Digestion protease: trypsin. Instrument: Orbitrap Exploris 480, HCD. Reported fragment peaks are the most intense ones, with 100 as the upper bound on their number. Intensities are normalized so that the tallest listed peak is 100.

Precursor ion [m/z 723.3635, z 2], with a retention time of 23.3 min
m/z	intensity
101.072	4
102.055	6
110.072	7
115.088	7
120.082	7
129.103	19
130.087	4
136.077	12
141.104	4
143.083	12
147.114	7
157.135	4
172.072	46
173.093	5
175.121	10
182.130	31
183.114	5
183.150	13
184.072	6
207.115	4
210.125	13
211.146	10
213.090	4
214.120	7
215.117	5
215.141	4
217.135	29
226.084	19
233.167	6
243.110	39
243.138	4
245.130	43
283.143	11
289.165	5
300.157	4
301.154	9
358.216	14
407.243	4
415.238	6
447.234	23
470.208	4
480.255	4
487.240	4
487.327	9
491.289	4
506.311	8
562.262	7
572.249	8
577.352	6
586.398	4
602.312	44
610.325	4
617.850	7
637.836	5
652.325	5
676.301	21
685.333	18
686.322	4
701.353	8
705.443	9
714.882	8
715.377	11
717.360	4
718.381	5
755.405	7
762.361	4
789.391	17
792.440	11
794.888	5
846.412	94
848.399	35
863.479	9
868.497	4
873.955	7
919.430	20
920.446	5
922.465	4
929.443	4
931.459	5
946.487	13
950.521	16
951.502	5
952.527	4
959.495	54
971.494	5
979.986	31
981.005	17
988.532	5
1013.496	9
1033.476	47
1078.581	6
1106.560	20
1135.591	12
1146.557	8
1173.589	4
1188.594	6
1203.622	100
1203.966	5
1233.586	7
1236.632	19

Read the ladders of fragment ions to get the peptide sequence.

Converting the precursor at m/z 723.3635 (2+) to neutral mass gives 1444.712 Da.

Here is the y series, read from the C-terminus and starting from water plus a proton (19.018):
y1 175.121: +156.103 = R
y(n) 447.234: +272.113 = an unresolved gap
y(n) 562.262: +115.028 = D
y(n) 676.301: +114.039 = N
y(n) 789.391: +113.090 = L/I
y(n) 846.412: +57.021 = G
y(n) 959.495: +113.083 = L/I
y(n) 1106.560: +147.065 = F
y(n) 1203.622: +97.062 = P
End of the y ladder to MH+: 242.10 = a gap that may be N + Q (this step gives no order)

b ladder, read from the N-terminal end, beginning with a proton (1.007):
b2 172.072: +171.065 = a gap that may be G + N (this step gives no order)
b3 243.110: +71.038 = A

Result: [gap 171.065]APFLGLND[gap 272.113]R, incomplete where a mass is shown. L stands for leucine or isoleucine, which have the same mass.

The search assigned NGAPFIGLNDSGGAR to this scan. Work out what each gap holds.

171.065 = NG (calculated 171.064)
272.113 = SGGA (calculated 272.112)
Total: 1444.706 Da calculated, 1444.712 Da from the precursor.

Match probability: 99%
Fragment annotation:
| m/z | ion |
|---|---|
| 120.08 | imm F |
| 172.07 | b2 |
| 175.12 | y1 |
| 215.12 | a3 |
| 226.08 | b3-NH3 |
| 243.11 | b3 |
| 358.22 | internal PFI |
| 415.24 | internal PFIG |
| 447.23 | y5 |
| 470.21 | b5-NH3 |
| 480.26 | y10^2+ |
| 562.26 | y6 |
| 602.31 | y12^2+ |
| 637.84 | y13^2+ |
| 676.30 | y7 |
| 789.39 | y8 |
| 846.41 | y9 |
| 959.50 | y10 |
| 1106.56 | y11 |
| 1203.62 | y12 |